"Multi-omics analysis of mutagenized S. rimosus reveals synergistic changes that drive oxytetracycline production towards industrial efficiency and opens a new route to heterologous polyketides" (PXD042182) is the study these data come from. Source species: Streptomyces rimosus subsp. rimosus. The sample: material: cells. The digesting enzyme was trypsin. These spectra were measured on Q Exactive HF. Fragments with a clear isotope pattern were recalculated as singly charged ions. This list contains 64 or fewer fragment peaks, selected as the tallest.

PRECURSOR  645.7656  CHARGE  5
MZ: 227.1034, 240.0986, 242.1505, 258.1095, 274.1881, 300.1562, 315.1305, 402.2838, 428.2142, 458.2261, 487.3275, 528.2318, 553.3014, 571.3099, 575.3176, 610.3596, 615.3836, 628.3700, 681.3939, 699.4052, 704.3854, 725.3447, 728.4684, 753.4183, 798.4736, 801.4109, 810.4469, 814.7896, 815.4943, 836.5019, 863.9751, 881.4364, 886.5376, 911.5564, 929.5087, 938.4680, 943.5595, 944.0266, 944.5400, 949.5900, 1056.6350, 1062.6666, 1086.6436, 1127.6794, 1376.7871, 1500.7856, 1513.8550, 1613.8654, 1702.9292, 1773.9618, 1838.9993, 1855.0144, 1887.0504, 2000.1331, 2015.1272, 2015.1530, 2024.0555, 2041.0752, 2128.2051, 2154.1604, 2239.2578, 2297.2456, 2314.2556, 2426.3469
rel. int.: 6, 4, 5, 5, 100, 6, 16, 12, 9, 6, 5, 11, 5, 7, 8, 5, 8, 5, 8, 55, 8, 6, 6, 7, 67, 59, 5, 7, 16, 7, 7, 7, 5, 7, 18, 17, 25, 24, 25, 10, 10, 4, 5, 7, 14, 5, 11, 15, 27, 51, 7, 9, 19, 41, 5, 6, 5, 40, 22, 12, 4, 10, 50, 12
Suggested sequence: KLVEASAVLGEQLLAGLRPLLDHPEVSDVR
Probability: 90%
Runners-up: nothing close
Mods: none
Formula: C143H242N40O44
Calculated mass: 3223.7929 Da
From protein: L-Lysine-8-amino-7-oxononanoate aminotransferase (bioK, A0ABY3ZE00)
Residues: 351-380
Species: Streptomyces rimosus
Order taken from the database: K1-S6, G10-E11, G16-D22, P24-E25, V26-D28, V29-R30
Explained peaks: 227.1034 internal PE, 240.0986 internal EQ-H2O, 242.1505 internal QL, 258.1095 internal EQ, 274.1881 y2, 300.1562 internal VEA, 315.1305 internal GEQ, 428.2142 internal LGEQ, 528.2318 internal PEVSD, 575.3176 y5, 610.3596 b6-H2O, 628.3700 b6, 681.3939 b7-H2O, 699.4052 b7, 798.4736 b8, 801.4109 y7, 911.5564 b9, 938.4680 y8, 944.0266 y17++, 1702.9292 y15, 1773.9618 y16, 1887.0504 y17, 2000.1331 y18, 2128.2051 y19, 2297.2456 y21-NH3, 2314.2556 y21